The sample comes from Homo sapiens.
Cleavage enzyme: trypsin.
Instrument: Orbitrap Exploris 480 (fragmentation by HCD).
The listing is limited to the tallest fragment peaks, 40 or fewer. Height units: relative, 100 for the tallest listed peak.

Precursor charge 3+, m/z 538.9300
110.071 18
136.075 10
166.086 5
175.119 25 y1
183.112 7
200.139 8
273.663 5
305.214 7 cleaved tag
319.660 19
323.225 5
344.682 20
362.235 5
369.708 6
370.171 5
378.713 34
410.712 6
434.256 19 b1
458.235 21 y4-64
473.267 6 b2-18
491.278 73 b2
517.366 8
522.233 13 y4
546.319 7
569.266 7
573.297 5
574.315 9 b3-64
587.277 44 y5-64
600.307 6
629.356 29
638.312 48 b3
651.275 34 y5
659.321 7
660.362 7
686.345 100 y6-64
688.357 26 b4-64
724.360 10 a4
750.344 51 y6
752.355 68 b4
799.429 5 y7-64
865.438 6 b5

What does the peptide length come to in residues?
A total of 11 residues.

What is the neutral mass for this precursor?
A neutral mass of 1613.768 Da follows from (m/z − 1.00728) × 3.

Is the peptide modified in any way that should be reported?
Modified: yes (a TMTpro tag on the N-terminus, oxidation on M3 and oxidation on M9).

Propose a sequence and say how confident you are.
[TMTpro]-EGM[Oxidation]NIVEAM[Oxidation]ER, confident, 99%

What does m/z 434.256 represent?
Assignment for m/z 434.256: b1, i.e. the first residue (E), charge 1+.